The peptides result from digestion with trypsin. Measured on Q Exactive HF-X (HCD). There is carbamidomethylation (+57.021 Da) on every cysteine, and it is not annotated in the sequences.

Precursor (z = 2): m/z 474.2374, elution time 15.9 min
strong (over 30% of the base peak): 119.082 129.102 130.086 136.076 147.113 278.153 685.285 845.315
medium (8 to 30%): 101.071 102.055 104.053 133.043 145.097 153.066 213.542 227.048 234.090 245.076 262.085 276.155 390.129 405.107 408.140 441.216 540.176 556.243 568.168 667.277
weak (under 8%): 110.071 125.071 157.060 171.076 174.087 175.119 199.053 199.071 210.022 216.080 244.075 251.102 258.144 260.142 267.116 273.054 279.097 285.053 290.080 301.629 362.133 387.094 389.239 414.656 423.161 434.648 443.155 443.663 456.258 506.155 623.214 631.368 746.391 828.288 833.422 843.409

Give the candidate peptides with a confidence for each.
NSDEIIEK
Match probability: 0.99

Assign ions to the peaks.
E immonium: 102.055
y1-H2O: 129.102
y1-NH3: 130.086
y1: 147.113
a2: 174.087
y2-H2O: 258.144
y2: 276.155
y3: 389.239
y5: 631.368
y6: 746.391
y7: 833.422

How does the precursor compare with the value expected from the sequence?
m/z calculated: 474.2376. Resulting error: -0.5 ppm.

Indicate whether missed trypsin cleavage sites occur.
Count: 0.

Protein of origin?
Dentin matrix acidic phosphoprotein 1 (LOC108706126, A0A8J0UA39), residues 193 to 200; the same sequence is also encoded elsewhere (other genes: 2).